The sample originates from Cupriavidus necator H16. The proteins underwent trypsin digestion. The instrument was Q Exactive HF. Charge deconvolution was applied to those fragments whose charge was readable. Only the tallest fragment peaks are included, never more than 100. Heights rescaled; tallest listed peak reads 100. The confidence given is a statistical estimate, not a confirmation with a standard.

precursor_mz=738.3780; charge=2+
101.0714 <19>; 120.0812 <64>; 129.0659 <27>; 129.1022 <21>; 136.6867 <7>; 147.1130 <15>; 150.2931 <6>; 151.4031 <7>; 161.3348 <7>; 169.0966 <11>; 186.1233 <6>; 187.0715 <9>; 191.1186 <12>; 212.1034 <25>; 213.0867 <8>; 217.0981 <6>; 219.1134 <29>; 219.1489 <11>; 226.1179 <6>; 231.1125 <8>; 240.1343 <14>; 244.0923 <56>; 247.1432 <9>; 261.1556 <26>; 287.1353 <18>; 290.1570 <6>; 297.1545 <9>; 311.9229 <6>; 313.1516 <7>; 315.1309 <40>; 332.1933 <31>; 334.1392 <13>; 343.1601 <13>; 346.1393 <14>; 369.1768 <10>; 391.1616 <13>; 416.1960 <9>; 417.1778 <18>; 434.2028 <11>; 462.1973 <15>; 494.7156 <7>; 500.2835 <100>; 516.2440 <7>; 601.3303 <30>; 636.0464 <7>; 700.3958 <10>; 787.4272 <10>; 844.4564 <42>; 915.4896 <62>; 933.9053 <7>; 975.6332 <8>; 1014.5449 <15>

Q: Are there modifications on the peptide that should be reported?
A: No, there is none to report.

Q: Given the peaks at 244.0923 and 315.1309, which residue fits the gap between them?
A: Delta = 71.0386; match: alanine (A) (residue mass 71.0371).

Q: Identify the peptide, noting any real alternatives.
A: GADAFVAGSVTPAAGGK
Confidence: 0.99
Other contenders: -

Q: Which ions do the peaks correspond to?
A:
101.0714 a2
120.0812 imm. F
129.0659 b2
129.1022 y1-H2O
147.1130 y1
169.0966 internal PA
186.1233 y2-H2O
187.0715 internal AD
191.1186 internal AF-CO
219.1134 internal AF
219.1489 internal FV-CO
240.1343 internal PAA
244.0923 b3
247.1432 internal FV
261.1556 y3
287.1353 a4
297.1545 internal PAAG
315.1309 b4
332.1933 y4
334.1392 internal DAF
434.2028 a5
462.1973 b5
500.2835 y6
601.3303 y7
700.3958 y8
787.4272 y9
844.4564 y10
915.4896 y11

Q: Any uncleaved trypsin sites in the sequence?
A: None were missed.

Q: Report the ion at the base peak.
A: The m/z 500.2835 peak is y6, meaning the last 6 residues (PAAGGK), charge 1+.

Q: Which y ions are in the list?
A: y1, y3, y4, y6, y7, y8, y9, y10 and y11.